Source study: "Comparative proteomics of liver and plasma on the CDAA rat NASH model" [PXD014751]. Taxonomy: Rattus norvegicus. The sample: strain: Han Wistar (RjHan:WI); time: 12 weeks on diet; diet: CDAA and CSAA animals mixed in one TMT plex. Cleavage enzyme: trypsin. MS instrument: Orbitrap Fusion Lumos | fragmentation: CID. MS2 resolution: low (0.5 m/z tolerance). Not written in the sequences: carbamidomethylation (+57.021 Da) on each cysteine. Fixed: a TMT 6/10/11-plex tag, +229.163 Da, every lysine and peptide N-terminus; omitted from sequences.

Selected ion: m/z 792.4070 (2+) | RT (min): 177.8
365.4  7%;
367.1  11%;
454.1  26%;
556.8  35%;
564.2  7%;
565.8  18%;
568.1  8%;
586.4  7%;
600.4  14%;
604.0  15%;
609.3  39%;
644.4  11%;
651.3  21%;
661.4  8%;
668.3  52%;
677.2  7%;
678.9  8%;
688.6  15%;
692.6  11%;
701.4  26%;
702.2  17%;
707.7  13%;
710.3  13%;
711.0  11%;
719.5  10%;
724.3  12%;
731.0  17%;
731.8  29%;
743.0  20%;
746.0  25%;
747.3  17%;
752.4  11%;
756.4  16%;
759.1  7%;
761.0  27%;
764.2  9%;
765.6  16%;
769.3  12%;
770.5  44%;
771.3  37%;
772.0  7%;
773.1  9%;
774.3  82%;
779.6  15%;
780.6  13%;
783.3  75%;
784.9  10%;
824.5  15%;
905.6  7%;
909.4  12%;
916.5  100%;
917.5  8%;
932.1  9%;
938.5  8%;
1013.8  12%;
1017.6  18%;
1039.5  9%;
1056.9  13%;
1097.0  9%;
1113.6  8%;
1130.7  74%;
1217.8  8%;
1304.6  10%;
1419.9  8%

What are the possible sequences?
* TDVTNGVTLSSNF (almost certain)

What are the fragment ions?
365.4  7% unknown;
367.1  11% y3+;
454.1  26% y4+;
556.8  35% unknown;
564.2  7% unknown;
565.8  18% unknown;
568.1  8% unknown;
586.4  7% unknown;
600.4  14% unknown;
604.0  15% unknown;
609.3  39% unknown;
644.4  11% unknown;
651.3  21% y6-NH3+;
661.4  8% unknown;
668.3  52% y6+;
677.2  7% unknown;
678.9  8% unknown;
688.6  15% unknown;
692.6  11% unknown;
701.4  26% unknown;
702.2  17% unknown;
707.7  13% unknown;
710.3  13% unknown;
711.0  11% unknown;
719.5  10% unknown;
724.3  12% unknown;
731.0  17% unknown;
731.8  29% unknown;
743.0  20% unknown;
746.0  25% unknown;
747.3  17% unknown;
752.4  11% unknown;
756.4  16% unknown;
759.1  7% unknown;
761.0  27% unknown;
764.2  9% unknown;
765.6  16% unknown;
769.3  12% unknown;
770.5  44% unknown;
771.3  37% unknown;
772.0  7% unknown;
773.1  9% unknown;
774.3  82% unknown;
779.6  15% unknown;
780.6  13% unknown;
783.3  75% precursor-H2O++;
784.9  10% unknown;
824.5  15% y8+;
905.6  7% unknown;
909.4  12% unknown;
916.5  100% b7+;
917.5  8% b7+ isotope;
932.1  9% unknown;
938.5  8% y9+;
1013.8  12% unknown;
1017.6  18% b8+;
1039.5  9% y10+;
1056.9  13% unknown;
1097.0  9% unknown;
1113.6  8% b9-NH3+;
1130.7  74% b9+;
1217.8  8% b10+;
1304.6  10% b11+;
1419.9  8% unknown

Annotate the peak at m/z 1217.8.
The ion b10+ gives the peak at m/z 1217.8; it corresponds to the first 10 residues (TDVTNGVTLS), charge 1+.